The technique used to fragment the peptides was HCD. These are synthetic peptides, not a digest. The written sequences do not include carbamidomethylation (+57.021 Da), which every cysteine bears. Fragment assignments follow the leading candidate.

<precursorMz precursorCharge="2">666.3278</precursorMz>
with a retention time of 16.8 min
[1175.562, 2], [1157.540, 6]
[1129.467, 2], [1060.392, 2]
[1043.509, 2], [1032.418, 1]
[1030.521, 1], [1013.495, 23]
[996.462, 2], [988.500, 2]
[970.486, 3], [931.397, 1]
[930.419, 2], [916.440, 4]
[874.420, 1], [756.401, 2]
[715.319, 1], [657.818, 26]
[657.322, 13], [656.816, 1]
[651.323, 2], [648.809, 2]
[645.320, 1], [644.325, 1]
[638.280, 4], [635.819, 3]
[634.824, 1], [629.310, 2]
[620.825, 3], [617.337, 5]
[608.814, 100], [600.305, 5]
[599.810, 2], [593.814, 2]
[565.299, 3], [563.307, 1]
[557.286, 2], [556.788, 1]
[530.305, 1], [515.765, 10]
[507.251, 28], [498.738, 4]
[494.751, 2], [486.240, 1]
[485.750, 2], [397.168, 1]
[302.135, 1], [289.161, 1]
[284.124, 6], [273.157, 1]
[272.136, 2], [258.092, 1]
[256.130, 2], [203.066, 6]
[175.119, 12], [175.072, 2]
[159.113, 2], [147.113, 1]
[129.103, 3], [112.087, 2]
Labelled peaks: 175.119: y1; 289.161: y2; 530.305: y4; 617.337: y5; 1030.521: y8; 515.765: y8++; 565.299: y9++; 608.814: y10++; 203.066: b2; 302.135: b3; 715.319: b6; 1157.540: b10; 272.136: y2-NH3; 600.305: y5-NH3; 916.440: y7-NH3; 1013.495: y8-NH3; 507.251: y8-NH3++; 556.788: y9-NH3++; 599.810: y10-H2O++; 284.124: b3-H2O; 175.072: a2; 657.322: p-H2O++; 657.818: p-NH3++; 258.092: int(PC); 112.087: immonium R-NH3; 557.286: y9-NH3++ 13C
Peptide call: DSVPCRSQLNR, probability 99%
Monoisotopic mass: 1330.6412 Da; Precursor mass error: -0.1 ppm; Matched intensity: 80%; Measured neutral mass: 1330.641 Da; Order not fixed by the main ion series: P4-R6, Q8-L9